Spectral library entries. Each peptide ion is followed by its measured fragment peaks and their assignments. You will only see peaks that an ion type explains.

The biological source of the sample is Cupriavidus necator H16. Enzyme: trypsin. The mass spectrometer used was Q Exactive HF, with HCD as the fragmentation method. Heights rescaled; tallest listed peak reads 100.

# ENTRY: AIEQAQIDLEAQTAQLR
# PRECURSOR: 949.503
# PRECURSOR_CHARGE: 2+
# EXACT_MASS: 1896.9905
M/Z | Intensity | annotation
---: | ---: | ---:
157.134 | 22 | a2+
175.119 | 12 | y1+
185.128 | 20 | b2+
200.103 | 10 | QA internal
240.098 | 18 | EQ-H2O internal
243.134 | 6 | IE internal
258.108 | 16 | EQ internal
288.203 | 9 | y2+
311.135 | 16 | EQA-H2O internal
314.171 | 12 | b3+
328.161 | 11 | QAQ internal
329.145 | 6 | EQA internal
416.261 | 10 | y3+
442.229 | 14 | b4+
487.299 | 12 | y4+
495.255 | 6 | b5-H2O+
513.266 | 24 | b5+
588.346 | 19 | y5+
641.325 | 15 | b6+
716.405 | 18 | y6+
754.409 | 11 | b7+
787.442 | 41 | y7+
869.436 | 6 | b8+
916.485 | 36 | y8+
1029.569 | 30 | y9+
1144.596 | 100 | y10+
1257.680 | 59 | y11+
1368.721 | 9 | y12-NH3+
1385.739 | 44 | y12+
1456.775 | 35 | y13+
//
Est. probability: 99%

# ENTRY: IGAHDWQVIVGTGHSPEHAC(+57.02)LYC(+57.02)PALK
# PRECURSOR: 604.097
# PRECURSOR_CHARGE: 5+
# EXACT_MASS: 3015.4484
M/Z | Intensity | annotation
---: | ---: | ---:
213.160 | 34 | VI internal
242.150 | 36 | b3+
404.691 | 35 | b7++
428.287 | 40 | y4+
567.236 | 24 | HDWQ internal
633.295 | 75 | y17+++
666.318 | 100 | y18+++
680.319 | 24 | b6+
704.012 | 43 | y19+++
751.381 | 36 | y6+
773.364 | 38 | y13++
808.373 | 90 | b7+
864.472 | 58 | y7+
870.400 | 25 | y15++
907.444 | 80 | b8+
949.439 | 77 | y17++
998.972 | 48 | y18++
1024.497 | 41 | y8+
1095.532 | 28 | y9+
//
Est. probability: 99%

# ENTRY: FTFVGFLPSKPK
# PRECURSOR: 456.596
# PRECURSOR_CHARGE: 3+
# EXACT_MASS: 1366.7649
M/Z | Intensity | annotation
---: | ---: | ---:
120.081 | 100 | imm. F
129.102 | 25 | y1-H2O+
147.113 | 6 | y1+
216.134 | 7 | SK internal
219.149 | 18 | FV-CO internal
221.129 | 27 | a2+
226.155 | 6 | y2-H2O+
231.113 | 7 | b2-H2O+
244.166 | 19 | y2+
247.144 | 7 | FV internal
249.123 | 14 | b2+
269.671 | 7 | y5-H2O++
278.677 | 22 | y5++
313.187 | 23 | PSK internal
378.181 | 6 | b3-H2O+
459.293 | 8 | y4+
534.272 | 6 | b5-H2O+
552.283 | 6 | b5+
556.346 | 67 | y5+
669.431 | 7 | y6+
681.339 | 6 | b6-H2O+
873.519 | 17 | y8+
//
Est. probability: 99%

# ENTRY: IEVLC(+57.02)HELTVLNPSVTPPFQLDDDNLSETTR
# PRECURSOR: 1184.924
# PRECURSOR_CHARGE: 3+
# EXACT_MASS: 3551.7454
M/Z | Intensity | annotation
---: | ---: | ---:
266.150 | 5 | PSV-H2O internal
284.160 | 3 | PSV internal
377.214 | 3 | y3+
385.208 | 8 | PSVT internal
470.239 | 3 | PPFQ internal
593.288 | 4 | y5+
711.376 | 3 | b12++
820.415 | 6 | y7+
825.883 | 4 | y14++
865.901 | 3 | y15-NH3++
874.410 | 100 | y15++
881.418 | 6 | b7+
924.934 | 11 | y16++
935.442 | 6 | y8+
994.502 | 9 | b8+
1050.470 | 7 | y9+
1066.510 | 6 | y19++
1077.540 | 6 | b9-H2O+
1095.551 | 9 | b9+
1165.495 | 8 | y10+
1176.609 | 15 | b10-H2O+
1194.619 | 14 | b10+
1278.581 | 11 | y11+
1307.703 | 23 | b11+
1393.748 | 3 | a12+
1406.632 | 4 | y12+
1421.745 | 35 | b12+
1553.708 | 3 | y13+
1650.761 | 15 | y14+
1686.897 | 3 | b15-H2O+
1704.904 | 5 | b15+
1729.806 | 3 | y15-H2O+
1730.801 | 4 | y15-NH3+
1747.814 | 59 | y15+
1787.938 | 8 | b16-H2O+
1788.938 | 10 | b16-H2O+ isotope
1805.951 | 11 | b16+
1848.863 | 18 | y16+
//
Est. probability: 99%

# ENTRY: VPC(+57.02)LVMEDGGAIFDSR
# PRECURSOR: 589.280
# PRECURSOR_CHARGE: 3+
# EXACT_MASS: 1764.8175
M/Z | Intensity | annotation
---: | ---: | ---:
175.119 | 15 | y1+
233.165 | 27 | IF-CO internal
258.091 | 7 | PC(+57.02) internal
261.160 | 19 | IF internal
262.151 | 95 | y2+
319.169 | 9 | y5++
371.174 | 12 | PC(+57.02)L internal
376.117 | 7 | MED internal
376.186 | 7 | IFD internal
377.178 | 26 | y3+
470.243 | 27 | b4+
524.246 | 100 | y4+
569.312 | 31 | b5+
601.283 | 9 | PC(+57.02)LVM internal
637.330 | 51 | y5+
700.352 | 17 | b6+
708.367 | 11 | y6+
765.389 | 10 | y7+
822.409 | 11 | y8+
829.396 | 8 | b7+
1058.465 | 14 | b10+
1129.503 | 11 | b11+
//
Est. probability: 99%